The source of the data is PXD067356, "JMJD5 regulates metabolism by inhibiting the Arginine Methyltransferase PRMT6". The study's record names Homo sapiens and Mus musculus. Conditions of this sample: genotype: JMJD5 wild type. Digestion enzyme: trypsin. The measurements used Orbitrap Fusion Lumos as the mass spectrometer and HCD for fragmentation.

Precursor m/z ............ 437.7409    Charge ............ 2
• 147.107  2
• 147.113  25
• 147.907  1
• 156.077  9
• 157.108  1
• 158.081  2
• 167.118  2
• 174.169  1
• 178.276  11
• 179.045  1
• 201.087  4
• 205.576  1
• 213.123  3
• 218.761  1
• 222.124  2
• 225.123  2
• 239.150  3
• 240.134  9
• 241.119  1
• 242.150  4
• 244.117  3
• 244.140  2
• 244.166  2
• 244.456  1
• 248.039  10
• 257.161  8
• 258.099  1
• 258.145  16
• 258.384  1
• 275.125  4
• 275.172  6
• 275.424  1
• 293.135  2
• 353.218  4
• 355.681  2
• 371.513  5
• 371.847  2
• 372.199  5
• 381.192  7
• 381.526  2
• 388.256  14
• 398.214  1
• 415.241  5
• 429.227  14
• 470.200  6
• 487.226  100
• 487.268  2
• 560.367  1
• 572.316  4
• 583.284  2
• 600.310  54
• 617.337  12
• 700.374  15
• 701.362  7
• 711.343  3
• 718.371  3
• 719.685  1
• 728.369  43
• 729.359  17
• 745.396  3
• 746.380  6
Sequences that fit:
1. RSQDLQK	confident
Error: +0.5 ppm | Backbone bonds with an ion: 6 of 6 | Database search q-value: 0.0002 | Precursor neutral mass: 873.467 Da
Annotated peaks: 147.113 -> y1; 275.172 -> y2; 388.256 -> y3; 718.371 -> y6; 244.140 -> b2; 372.199 -> b3; 487.226 -> b4; 244.117 -> b4 2+; 600.310 -> b5; 728.369 -> b6; 257.161 -> y2-H2O; 258.145 -> y2-NH3; 470.200 -> b4-NH3; 583.284 -> b5-NH3; 711.343 -> b6-NH3; 355.681 -> b6-H2O 2+; 572.316 -> a5; 700.374 -> a6; 429.227 -> precursor-NH3 2+; 242.150 -> internal LQ